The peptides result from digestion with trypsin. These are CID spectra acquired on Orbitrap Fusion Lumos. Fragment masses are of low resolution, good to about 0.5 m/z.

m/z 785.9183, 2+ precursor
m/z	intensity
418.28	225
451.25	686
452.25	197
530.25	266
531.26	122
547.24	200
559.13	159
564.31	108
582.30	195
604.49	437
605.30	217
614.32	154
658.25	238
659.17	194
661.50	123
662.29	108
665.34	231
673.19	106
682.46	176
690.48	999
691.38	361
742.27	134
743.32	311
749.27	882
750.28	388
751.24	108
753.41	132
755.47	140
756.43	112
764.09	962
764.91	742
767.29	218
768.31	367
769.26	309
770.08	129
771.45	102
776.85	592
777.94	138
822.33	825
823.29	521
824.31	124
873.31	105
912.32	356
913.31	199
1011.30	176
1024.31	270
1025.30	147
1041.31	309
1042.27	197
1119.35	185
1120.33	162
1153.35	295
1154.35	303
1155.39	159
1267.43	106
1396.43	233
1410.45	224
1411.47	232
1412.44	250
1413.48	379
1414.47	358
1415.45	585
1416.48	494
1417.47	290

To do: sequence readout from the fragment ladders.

Precursor m/z 785.9183, charge 2+, neutral mass 1569.822 Da.

y series, read from the C-terminus, starting from water plus a proton (19.018):
y ion 530.25: +511.23 = an unresolved gap
y ion 822.33: +292.08 = a gap, perhaps E + Y
y ion 1024.31: +201.98 = a gap, perhaps A + M, or D + S, or T + T
y ion 1153.35: +129.04 = E
Difference between MH+ and the last y ion: 417.48 = L/I with the terminal +304.21

From the N-terminus, the b series, with one proton (1.007) as its origin:
b1 418.28: +417.27 = L/I with the terminal +304.21
b2 547.24: +128.96 = E
b4 749.27: +202.03 = a gap, perhaps A + M, or D + S, or T + T
b5 912.32: +163.05 = Y
b6 1041.31: +128.99 = E
b7 1154.35: +113.04 = L/I
b8 1267.43: +113.08 = L/I
b9 1396.43: +129.00 = E
Remainder from the last b ion to MH+ minus water: 156.39 = R

Together the steps give (tmtpro)-LE[202.03 Da]YELLER, with each open stretch written as its mass. L is written for L/I.

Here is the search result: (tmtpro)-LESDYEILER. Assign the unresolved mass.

202.03 Da is SD, whose residues add up to 202.059.
The whole peptide comes to 1569.821 Da, against 1569.822 measured.

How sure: 99%
Matched peaks:
b1 418.28
y4 530.25
y4 iso1 531.26
b2 547.24
b4 749.27
b4 iso1 750.28
precursor-18^2 776.85
y6 822.33
y6 iso1 823.29
b5 912.32
b5 iso1 913.31
y8 1024.31
y8 iso1 1025.30
b6 1041.31
b6 iso1 1042.27
y9 1153.35
b7 1154.35
b7 iso1 1155.39
b8 1267.43
b9 1396.43